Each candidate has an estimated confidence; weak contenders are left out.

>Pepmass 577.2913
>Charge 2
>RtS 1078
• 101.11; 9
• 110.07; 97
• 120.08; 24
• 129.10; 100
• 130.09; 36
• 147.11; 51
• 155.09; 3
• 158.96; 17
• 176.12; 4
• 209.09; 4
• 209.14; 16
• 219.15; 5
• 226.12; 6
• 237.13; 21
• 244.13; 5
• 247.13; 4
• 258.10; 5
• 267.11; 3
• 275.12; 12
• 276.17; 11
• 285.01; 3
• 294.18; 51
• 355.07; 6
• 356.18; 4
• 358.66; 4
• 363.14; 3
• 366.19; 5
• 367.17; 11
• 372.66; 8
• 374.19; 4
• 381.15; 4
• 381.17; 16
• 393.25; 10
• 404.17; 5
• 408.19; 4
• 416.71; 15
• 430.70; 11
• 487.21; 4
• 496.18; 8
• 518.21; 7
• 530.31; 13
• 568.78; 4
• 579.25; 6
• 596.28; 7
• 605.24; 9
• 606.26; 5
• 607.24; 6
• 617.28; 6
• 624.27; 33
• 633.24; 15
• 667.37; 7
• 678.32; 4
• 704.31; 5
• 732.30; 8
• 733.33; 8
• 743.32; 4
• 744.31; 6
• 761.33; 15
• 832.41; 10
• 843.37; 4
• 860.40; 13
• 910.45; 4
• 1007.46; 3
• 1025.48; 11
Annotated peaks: y1 = 147.11, y2 = 294.18, y3 = 393.25, y4 = 530.31, y5 = 667.37, y7 = 910.45, y8 = 1025.48, b2 = 244.13, b4 = 487.21, b5 = 624.27, b6 = 761.33, b6++ = 381.17, b7 = 860.40, b7++ = 430.70, b8 = 1007.46, y1-H2O = 129.10, y1-NH3 = 130.09, y2-H2O = 276.17, b2-H2O = 226.12, b5-H2O = 606.26, b5-NH3 = 607.24, b6-H2O = 743.32, b6-NH3 = 744.31, b6-NH3++ = 372.66, b7-NH3 = 843.37, a1 = 101.11, a5 = 596.28, a6 = 733.33, a7 = 832.41, prec-NH3++ = 568.78, int. HV-CO = 209.14, int. HV = 237.13, int. HH-CO = 247.13, int. EH = 267.11, int. HH = 275.12, int. NEH-H2O = 363.14, int. HHV = 374.19, int. NEH = 381.15, int. EHH = 404.17, int. DNEH = 496.18, int. NEHH = 518.21, Imm-H = 110.07, Imm-F = 120.08
Call: KDNEHHVFK (confidence 99%)
Elemental formula: C51H76N16O15
Theoretical neutral mass: 1152.5676 Da
Measured neutral mass: 1152.568 Da
Stretches of unproven order: N3-E4

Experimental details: organism=Mus musculus. The study used heparin affinity proteomics to identify heparin-binding proteins in pancreas and plasma of normal mice and mice with caerulein-induced acute pancreatitis. This dataset covers the heparin-bound fraction of plasma from normal mice and mice with acute pancreatitis. Recorded for this sample: strain: CD1; material: plasma; extract: heparin-bound fraction; health: normal pancreas. Protease: trypsin. Instrument of acquisition: Q Exactive.